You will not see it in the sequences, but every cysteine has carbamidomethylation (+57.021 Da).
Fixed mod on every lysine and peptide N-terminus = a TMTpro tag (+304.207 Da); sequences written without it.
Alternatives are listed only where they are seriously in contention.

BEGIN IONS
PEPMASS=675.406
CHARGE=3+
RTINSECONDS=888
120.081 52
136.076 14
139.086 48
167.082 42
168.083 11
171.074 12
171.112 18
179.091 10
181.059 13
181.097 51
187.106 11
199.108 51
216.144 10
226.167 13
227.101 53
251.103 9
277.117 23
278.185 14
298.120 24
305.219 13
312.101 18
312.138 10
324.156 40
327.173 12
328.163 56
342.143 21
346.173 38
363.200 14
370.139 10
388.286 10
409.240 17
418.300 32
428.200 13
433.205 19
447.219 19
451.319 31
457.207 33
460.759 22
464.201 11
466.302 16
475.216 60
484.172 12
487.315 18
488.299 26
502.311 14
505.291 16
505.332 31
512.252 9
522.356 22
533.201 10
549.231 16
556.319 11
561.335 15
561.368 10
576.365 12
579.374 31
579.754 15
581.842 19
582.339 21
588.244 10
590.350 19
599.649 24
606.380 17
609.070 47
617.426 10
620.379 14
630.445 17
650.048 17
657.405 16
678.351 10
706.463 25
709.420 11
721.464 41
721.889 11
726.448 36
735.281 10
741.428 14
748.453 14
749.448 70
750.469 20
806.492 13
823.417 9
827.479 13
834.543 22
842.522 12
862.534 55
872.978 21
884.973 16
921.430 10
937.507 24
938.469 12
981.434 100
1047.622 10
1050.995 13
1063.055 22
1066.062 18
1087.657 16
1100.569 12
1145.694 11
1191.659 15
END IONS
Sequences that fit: {"LSPFLPPEIFQK": "near certain"}
Modified residues: only the fixed ones; Explained intensity: 21%; Cleavages seen: 7 of 11; Measured neutral mass: 2023.196 Da; Order not fixed by the main ion series: P3-F4, P6-I9
Ion assignments: 120.081 is F immonium; 226.167 is y1++; 418.300 is b1; 451.319 is y1; 487.315 is b2-H2O; 505.332 is b2; 561.368 is y2-H2O; 579.374 is y2; 581.842 is y7++; 582.339 is y7++ iso1; 709.420 is y3-NH3; 726.448 is y3; 749.448 is b4; 834.543 is a5; 862.534 is b5; 1047.622 is y6-H2O

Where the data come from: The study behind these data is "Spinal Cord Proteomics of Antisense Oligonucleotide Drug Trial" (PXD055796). This one is from Homo sapiens. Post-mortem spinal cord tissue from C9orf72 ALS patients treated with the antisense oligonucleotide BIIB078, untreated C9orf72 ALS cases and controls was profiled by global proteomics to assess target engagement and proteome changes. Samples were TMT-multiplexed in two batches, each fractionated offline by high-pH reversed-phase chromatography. Sample details: run type: fraction series; material: spinal cord tissue; extract: high-pH reversed-phase peptide fraction; fraction: 43. The digestion used trypsin. Mass spectrometer Orbitrap Astral, fragmentation HCD.